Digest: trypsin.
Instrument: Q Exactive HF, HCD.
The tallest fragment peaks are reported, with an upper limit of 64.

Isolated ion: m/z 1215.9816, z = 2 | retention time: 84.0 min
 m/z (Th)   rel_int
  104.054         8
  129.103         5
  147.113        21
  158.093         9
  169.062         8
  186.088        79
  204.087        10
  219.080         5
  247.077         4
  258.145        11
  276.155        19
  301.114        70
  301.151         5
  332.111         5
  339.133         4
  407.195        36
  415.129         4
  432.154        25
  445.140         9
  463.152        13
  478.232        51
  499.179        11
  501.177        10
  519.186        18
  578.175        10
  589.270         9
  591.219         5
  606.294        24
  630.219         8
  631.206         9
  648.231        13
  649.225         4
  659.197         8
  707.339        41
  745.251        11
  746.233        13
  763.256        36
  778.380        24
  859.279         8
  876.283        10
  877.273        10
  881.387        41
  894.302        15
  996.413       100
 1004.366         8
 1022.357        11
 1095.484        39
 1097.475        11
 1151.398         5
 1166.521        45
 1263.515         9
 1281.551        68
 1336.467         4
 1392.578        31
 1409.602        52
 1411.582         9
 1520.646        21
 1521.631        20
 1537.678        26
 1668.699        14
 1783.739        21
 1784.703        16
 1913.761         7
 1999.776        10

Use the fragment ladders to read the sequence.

Precursor at m/z 1215.9816 and 2+, hence neutral mass 2429.949 Da.

Starting from water plus a proton (19.018), the y series reads from the C-terminus:
y1 147.113: +128.095 = K
y2 276.155: +129.042 = E
y3 407.195: +131.040 = M
y4 478.232: +71.037 = A
y5 606.294: +128.062 = Q
y6 707.339: +101.045 = T
y7 778.380: +71.041 = A
y8 881.387: +103.007 = C
y9 996.413: +115.026 = D
y10 1095.484: +99.071 = V
y11 1166.521: +71.037 = A
y12 1281.551: +115.030 = D
y13 1409.602: +128.051 = Q
y14 1537.678: +128.076 = Q
y15 1668.699: +131.021 = M
y16 1783.739: +115.040 = D
Difference between MH+ and the last y ion: 647.22 = a gap that this step does not resolve

b series (read from the N-terminus; start 1.007, a proton):
b2 186.088: +185.081 = a gap that fits A + N, or G + Q (order open)
b3 301.114: +115.026 = D
b4 432.154: +131.040 = M
b5 519.186: +87.032 = S
b6 648.231: +129.045 = E
b7 763.256: +115.025 = D
b8 894.302: +131.046 = M
b9 1022.357: +128.055 = Q
b(n) 1336.467: +314.110 = a gap that this step does not resolve

Putting the steps together: <gap 185.081>DMSEDMQQDAVDCATQAMEK. This is not a full sequence.

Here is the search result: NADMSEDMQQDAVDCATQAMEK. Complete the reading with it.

185.081 Da is NA, whose residues add up to 185.080.
The peptide's calculated mass is 2429.944 Da.

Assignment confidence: 99%
Fragment assignments:
147.113 y1+
276.155 y2+
407.195 y3+
478.232 y4+
606.294 y5+
707.339 y6+
778.380 y7+
881.387 y8+
996.413 y9+
1095.484 y10+
1166.521 y11+
1281.551 y12+
1409.602 y13+
1537.678 y14+
1668.699 y15+
1783.739 y16+
1999.776 y18+
186.088 b2+
301.114 b3+
432.154 b4+
519.186 b5+
648.231 b6+
763.256 b7+
894.302 b8+
1022.357 b9+
1336.467 b12+
129.103 y1-H2O+
258.145 y2-H2O+
589.270 y5-NH3+
1392.578 y13-NH3+
1520.646 y14-NH3+
169.062 b2-NH3+
415.129 b4-NH3+
501.177 b5-H2O+
630.219 b6-H2O+
631.206 b6-NH3+
745.251 b7-H2O+
746.233 b7-NH3+
876.283 b8-H2O+
877.273 b8-NH3+
158.093 a2+
219.080 int(MS)
247.077 int(DM)
301.151 int(ATQ)
332.111 int(SED)
463.152 int(DMSE)
104.054 Imm-M